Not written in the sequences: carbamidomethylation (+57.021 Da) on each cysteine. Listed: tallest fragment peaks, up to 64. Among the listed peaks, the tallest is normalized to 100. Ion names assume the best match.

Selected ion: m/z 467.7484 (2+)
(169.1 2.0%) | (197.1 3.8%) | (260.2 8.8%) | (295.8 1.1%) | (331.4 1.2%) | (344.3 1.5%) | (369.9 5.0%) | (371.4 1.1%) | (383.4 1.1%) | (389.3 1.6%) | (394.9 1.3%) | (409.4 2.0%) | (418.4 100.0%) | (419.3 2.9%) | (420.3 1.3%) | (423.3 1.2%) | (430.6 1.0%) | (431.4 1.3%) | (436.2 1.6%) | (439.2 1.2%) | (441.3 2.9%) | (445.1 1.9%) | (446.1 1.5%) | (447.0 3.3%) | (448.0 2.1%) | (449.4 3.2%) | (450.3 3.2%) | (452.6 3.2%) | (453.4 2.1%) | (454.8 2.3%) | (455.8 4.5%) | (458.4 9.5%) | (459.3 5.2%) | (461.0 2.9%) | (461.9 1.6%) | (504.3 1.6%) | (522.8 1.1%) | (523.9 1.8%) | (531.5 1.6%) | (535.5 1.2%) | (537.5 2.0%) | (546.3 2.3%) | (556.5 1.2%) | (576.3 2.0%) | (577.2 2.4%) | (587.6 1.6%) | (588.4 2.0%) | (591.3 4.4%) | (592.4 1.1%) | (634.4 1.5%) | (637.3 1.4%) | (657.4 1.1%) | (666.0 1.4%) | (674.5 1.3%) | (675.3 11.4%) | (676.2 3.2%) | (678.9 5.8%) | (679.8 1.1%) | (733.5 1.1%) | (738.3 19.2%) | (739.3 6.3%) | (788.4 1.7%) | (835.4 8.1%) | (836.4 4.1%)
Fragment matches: 260.2 is y2 +IK; 591.3 is y5 +SDE; 738.3 is y6 +F; 369.9 is y6++; 835.4 is y7 +P; 418.4 is y7++; 197.1 is b2 +VP; 546.3 is b5 +FSD; 675.3 is b6 +E; 458.4 is precursor-H2O++; 592.4 is y5 isotope; 676.2 is b6 isotope; 739.3 is y6 isotope; 836.4 is y7 isotope
Assignment: VPFSDEIK (0.99)
Modified residues: none; Formula: C43H67N9O14; Calculated mass: 933.4807 Da; Mass error: +1.6 ppm; Explained intensity: 66%; Backbone bonds with an ion: 5 of 7; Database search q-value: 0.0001; Neutral mass: 933.482 Da

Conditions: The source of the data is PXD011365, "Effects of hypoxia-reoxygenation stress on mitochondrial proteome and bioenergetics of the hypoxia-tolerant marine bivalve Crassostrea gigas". Organism: Magallana gigas. Digestion of the proteins employed trypsin. Fragment masses are of low resolution, good to about 0.5 m/z.